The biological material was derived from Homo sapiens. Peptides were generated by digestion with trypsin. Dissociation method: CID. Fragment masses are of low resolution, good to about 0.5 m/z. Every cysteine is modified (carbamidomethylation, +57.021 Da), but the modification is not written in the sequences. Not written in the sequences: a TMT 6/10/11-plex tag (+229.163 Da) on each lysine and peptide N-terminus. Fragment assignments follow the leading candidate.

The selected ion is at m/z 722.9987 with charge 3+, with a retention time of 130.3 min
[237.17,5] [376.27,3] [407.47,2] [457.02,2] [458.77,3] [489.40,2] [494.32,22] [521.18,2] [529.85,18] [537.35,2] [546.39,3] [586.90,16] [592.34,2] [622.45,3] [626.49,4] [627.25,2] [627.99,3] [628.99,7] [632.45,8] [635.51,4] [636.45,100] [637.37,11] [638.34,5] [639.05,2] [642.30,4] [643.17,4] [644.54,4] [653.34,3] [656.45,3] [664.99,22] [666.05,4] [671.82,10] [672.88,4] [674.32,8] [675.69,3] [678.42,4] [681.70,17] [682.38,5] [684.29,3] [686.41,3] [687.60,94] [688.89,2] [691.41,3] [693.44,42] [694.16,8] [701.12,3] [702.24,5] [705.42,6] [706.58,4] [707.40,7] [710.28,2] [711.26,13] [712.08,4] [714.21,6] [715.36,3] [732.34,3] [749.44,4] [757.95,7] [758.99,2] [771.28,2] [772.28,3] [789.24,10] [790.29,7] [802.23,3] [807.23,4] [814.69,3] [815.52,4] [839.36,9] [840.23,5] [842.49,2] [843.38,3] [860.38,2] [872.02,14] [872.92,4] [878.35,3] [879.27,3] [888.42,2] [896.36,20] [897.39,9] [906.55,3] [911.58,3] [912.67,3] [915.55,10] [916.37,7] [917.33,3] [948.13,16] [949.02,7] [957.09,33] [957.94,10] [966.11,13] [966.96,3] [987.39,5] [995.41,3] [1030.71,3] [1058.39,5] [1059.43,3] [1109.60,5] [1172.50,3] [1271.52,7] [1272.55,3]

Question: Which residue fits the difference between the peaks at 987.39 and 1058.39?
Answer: They sit 71.00 apart, and that matches alanine (A) (residue mass 71.04).

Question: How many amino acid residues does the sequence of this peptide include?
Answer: The peptide has 17 residues.

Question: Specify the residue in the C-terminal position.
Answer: A (alanine).

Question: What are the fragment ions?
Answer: y2 237.17, b6++ 494.32, b7++ 529.85, b8++ 586.90, b9++ 636.45, b10++ 664.99, b4 802.23, y7 839.36, y7 isotope 840.23, b13++ 872.02, y8 896.36, y8 isotope 897.39, b14++ 915.55, b15-H2O++ 957.09, b15++ 966.11, b6 987.39, y9 995.41, b7 1058.39, b7 isotope 1059.43, y10 1109.60, b8 1172.50, b9 1271.52, b9 isotope 1272.55

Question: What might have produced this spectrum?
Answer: YYDMNAANVGWNNSTFA (0.99)

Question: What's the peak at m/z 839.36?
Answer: It is y7 at m/z 839.36: the last 7 residues (WNNSTFA), charge 1+.

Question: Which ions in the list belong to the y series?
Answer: y2, y7, y8, y9 and y10.

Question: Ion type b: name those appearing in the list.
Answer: b4, b6, b7, b8, b9, b10, b13, b14 and b15.